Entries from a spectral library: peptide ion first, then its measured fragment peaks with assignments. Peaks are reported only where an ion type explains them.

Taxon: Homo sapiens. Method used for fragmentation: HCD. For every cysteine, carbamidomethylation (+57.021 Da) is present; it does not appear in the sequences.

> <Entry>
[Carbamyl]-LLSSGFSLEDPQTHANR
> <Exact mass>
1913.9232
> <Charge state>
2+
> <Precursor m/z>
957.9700
#	m/z	intensity [%]	label
1	120.081	14	F immonium
2	129.103	15	a1
3	157.098	14	b1
4	175.119	10	y1
5	270.182	17	b2
6	357.214	10	b3
7	360.199	6	y3
8	483.257	14	b5-H2O
9	497.260	11	y4
10	501.266	5	b5
11	598.308	5	y5
12	717.364	6	b7-H2O
13	779.867	5	y14 2+
14	806.398	5	y7-NH3
15	823.415	100	y7
16	938.448	21	y8
17	949.465	4	precursor-NH3 2+
18	1067.491	20	y9
19	1180.571	11	y10
20	1267.596	22	y11
21	1471.700	6	y13
22	1645.752	4	y15
Match probability: 0.99

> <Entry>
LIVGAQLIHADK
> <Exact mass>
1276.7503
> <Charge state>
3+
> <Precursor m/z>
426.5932
#	m/z	intensity [%]	label
1	110.072	5	H immonium
2	129.067	7	int. GA
3	129.103	11	y1-H2O
4	130.087	3	y1-NH3
5	147.113	11	y1
6	157.098	20	int. VG
7	185.166	12	int. IV-CO
8	199.181	100	a2
9	200.104	9	int. AQ
10	209.104	8	int. HA
11	213.161	4	int. IV
12	227.176	27	b2
13	228.135	6	int. VGA
14	251.151	4	int. IH
15	257.125	14	int. GAQ
16	262.140	9	y2
17	313.186	2	int. AQL
18	322.189	2	int. IHA
19	324.131	6	int. HAD
20	333.178	16	y3
21	356.194	5	int. VGAQ
22	364.236	4	int. LIH
23	370.210	9	int. GAQL
24	403.731	7	y7-H2O 2+
25	404.226	14	y7-NH3 2+
26	412.737	5	y7 2+
27	437.216	5	int. IHAD
28	448.255	10	y8 2+
29	452.232	5	y4-H2O
30	468.253	2	y9-NH3 2+
31	470.237	36	y4
32	476.766	23	y9 2+
33	526.301	22	y10 2+
34	583.321	30	y5
35	696.406	29	y6
36	807.437	15	y7-NH3
37	824.460	10	y7
38	895.504	8	y8
39	935.500	4	y9-NH3
40	952.524	33	y9
Match probability: 0.99

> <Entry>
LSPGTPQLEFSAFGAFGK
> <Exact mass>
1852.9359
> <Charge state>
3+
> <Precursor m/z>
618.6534
#	m/z	intensity [%]	label
1	120.081	85	F immonium
2	129.103	9	y1-H2O
3	147.113	6	y1
4	155.082	8	int. PG
5	159.077	6	int. GT
6	173.129	28	a2
7	186.124	5	y2-H2O
8	201.124	34	b2
9	204.135	21	y2
10	207.113	6	int. FS-CO
11	215.139	6	int. LE-CO
12	217.097	10	int. FS-H2O
13	226.119	29	int. PQ
14	235.108	8	int. FS
15	238.119	21	int. PGT-H2O
16	243.134	16	int. LE
17	256.129	26	int. PGT
18	276.135	6	int. AFG
19	313.669	5	y6 2+
20	339.203	14	int. PQL
21	351.203	33	y3
22	422.241	15	y4
23	438.235	23	b5-H2O
24	456.243	21	b5
25	466.237	5	y9 2+
26	468.246	22	int. PQLE
27	479.262	79	y5
28	481.241	33	int. PGTPQ
29	594.326	23	int. PGTPQL
30	615.313	6	int. PQLEF
31	626.331	100	y6
32	663.346	16	b7-H2O
33	681.357	15	b7
34	697.368	57	y7
35	699.857	21	y13 2+
36	776.435	7	b8-H2O
37	784.400	72	y8
38	827.420	15	y16 2+
39	905.474	10	b9-H2O
40	913.459	5	y9-H2O
41	923.484	13	b9
42	931.468	64	y9
43	1060.511	20	y10
44	1173.596	14	y11
Match probability: 0.99

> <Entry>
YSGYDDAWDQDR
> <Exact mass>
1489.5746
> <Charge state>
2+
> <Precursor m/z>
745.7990
#	m/z	intensity [%]	label
1	136.076	64	Y immonium
2	175.120	16	y1
3	223.109	67	a2
4	251.104	44	b2
5	290.116	39	b3-H2O
6	418.208	45	y3
7	533.235	57	y4
8	719.316	51	y5
9	754.270	14	b7-H2O
10	790.352	43	y6
11	905.378	56	y7
12	1020.418	100	y8
13	1240.499	62	y10
Match probability: 0.99